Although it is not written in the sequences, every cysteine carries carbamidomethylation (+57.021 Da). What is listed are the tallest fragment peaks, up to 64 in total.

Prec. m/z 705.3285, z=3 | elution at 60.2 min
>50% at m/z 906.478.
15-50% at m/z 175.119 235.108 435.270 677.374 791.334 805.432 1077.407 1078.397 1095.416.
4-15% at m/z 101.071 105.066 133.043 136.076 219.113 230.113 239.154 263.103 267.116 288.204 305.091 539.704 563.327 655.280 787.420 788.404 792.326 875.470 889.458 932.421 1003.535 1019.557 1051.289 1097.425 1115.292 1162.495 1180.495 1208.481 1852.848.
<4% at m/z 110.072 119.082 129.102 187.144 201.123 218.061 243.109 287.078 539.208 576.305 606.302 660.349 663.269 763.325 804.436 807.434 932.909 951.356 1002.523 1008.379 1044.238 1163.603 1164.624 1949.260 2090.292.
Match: DFDREQCGSITQNQFLR
Reliability: 0.99
From protein: GH12158p (anon-WO0140519.42, Q9VFT7) | Protein positions: 657-673 | Observed mass: 2112.964 Da | Residues the ladder does not order: D1-F2, D3-E5
Peak assignments:
y1: 175.119
y2: 288.204
y3: 435.270
y4: 563.327
y5: 677.374
y6: 805.432
y7: 906.478
y8: 1019.557
y10: 1163.603
b2: 263.103
b5: 663.269
b6: 791.334
b7: 951.356
b8: 1008.379
b9: 1095.416
b10: 1208.481
b11++: 655.280
y5-NH3: 660.349
y6-NH3: 788.404
y7-NH3: 889.458
y8-NH3: 1002.523
b9-H2O: 1077.407
b9-NH3: 1078.397
b9-H2O++: 539.208
b9-NH3++: 539.704
a2: 235.108
a10: 1180.495
internal SI: 201.123
internal CG: 218.061
internal TQ: 230.113
internal QN: 243.109
internal CGS-H2O: 287.078
internal CGS: 305.091
immonium Q: 101.071
immonium C(cam): 133.043

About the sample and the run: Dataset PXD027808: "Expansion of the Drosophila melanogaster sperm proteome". Species: Drosophila melanogaster. Sample conditions: strain: w1118; material: sperm from seminal vesicles; time: 7 days old; medium: cornmeal medium. Digestion protease: trypsin. The instrument was Q Exactive.